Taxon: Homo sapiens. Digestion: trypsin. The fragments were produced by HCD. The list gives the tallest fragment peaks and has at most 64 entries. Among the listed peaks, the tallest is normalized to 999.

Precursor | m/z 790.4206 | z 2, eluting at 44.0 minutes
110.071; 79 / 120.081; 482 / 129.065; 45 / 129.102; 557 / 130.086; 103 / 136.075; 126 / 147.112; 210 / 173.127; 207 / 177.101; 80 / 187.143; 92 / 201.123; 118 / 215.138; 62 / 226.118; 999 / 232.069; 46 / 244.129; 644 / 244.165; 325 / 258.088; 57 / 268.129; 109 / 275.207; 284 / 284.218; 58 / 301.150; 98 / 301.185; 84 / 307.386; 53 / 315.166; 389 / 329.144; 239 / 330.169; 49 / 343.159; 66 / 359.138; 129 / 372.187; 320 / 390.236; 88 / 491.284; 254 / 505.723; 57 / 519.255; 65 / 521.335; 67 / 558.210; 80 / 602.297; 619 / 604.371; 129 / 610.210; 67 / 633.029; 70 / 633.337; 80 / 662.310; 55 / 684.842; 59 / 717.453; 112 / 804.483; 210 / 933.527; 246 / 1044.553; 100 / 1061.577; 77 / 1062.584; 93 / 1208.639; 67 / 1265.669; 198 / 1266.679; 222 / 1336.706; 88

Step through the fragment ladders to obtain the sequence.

Precursor m/z = 790.4206, charge = 2+, neutral mass = 1578.827 Da.

y series, C-terminal end first, starting from the mass of water plus a proton (19.018):
y1 147.112: +128.094 = K
y2 275.207: +128.095 = K
y3 390.236: +115.029 = D
y4 491.284: +101.048 = T
y5 604.371: +113.087 = L/I
y6 717.453: +113.082 = L/I
y7 804.483: +87.030 = S
y8 933.527: +129.044 = E
y9 1061.577: +128.050 = Q
y10 1208.639: +147.062 = F
y11 1265.669: +57.030 = G
y12 1336.706: +71.037 = A
From the last y ion up to MH+: 243.13 = maybe D + K, or R + S; order not shown

b-ion ladder, read starting at the N-terminus, from a single proton (1.007):
b2 244.129: +243.122 = maybe D + K, or R + S; order not shown
b3 315.166: +71.037 = A
b4 372.187: +57.021 = G
b5 519.255: +147.068 = F

Result: [gap 243.122]AGFQESLLTDKK, incomplete where a mass is shown. Read L as L or I.

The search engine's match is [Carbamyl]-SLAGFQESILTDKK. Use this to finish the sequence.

[Carbamyl]-SL weighs 243.122, for the gap of 243.122.
Calculated mass 1578.825 Da; observed 1578.827 Da.

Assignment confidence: 99%
Peak identities: y1 +K 147.112, y2 +K 275.207, y3 +D 390.236, y4 +T 491.284, y5 +L 604.371, y6 +I 717.453, y7 +S 804.483, y8 +E 933.527, y9 +Q 1061.577, y10 +F 1208.639, y11 +G 1265.669, y11++ 633.337, y12 +A 1336.706, b2 +[Carbamyl]-SL 244.129, b3 +A 315.166, b4 +G 372.187, b5 +F 519.255, y1-H2O 129.102, y1-NH3 130.086, y9-NH3 1044.553, b2-H2O 226.118, internal AG 129.065, internal SI-CO 173.127, internal LT-CO 187.143, internal SI 201.123, internal LT 215.138, immonium F 120.081, y9 13C 1062.584, y11 13C 1266.679